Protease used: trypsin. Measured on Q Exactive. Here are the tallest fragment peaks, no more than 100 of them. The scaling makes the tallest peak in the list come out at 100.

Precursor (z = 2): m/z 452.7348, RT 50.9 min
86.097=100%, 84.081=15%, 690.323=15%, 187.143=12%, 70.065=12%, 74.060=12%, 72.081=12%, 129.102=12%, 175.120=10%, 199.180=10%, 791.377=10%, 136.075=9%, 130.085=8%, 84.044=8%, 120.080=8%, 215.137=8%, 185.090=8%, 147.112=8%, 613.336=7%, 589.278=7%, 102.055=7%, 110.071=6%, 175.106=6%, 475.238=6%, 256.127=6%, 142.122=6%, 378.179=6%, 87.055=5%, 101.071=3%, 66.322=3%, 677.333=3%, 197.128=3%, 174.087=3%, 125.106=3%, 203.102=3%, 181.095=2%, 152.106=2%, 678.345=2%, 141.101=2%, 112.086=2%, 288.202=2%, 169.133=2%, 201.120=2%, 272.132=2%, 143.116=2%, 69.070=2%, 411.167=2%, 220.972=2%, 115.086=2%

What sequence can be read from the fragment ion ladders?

From precursor m/z 452.7348 and charge 2+, the neutral mass comes to 903.455 Da.

y series (read from the C-terminus; start 19.018, water plus a proton):
y1 175.120: +156.102 = R
y3 475.238: +300.118 = perhaps H + Y, or N + W (order unknown)
y4 589.278: +114.040 = N
y5 690.323: +101.045 = T
y6 791.377: +101.054 = T
The whole peptide (MH+) lies 113.09 above the last y ion, matching L/I

Together the steps give LTTN<300.118>R, with each open stretch written as its mass. Read L as L or I.

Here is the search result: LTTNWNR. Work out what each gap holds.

WN weighs 300.122, for the gap of 300.118.
Total: 903.456 Da calculated, 903.455 Da from the precursor.

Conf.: 0.99
Annotation:
  74.060 imm. T
  86.097 imm. L/I
  87.055 imm. N
  112.086 imm. R-17
  175.106 internal-TT-28
  175.120 y1
  185.090 internal-TT-18
  187.143 a2
  197.128 b2-18
  203.102 internal-TT
  215.137 b2
  272.132 y2-17
  475.238 y3
  589.278 y4
  690.323 y5
  791.377 y6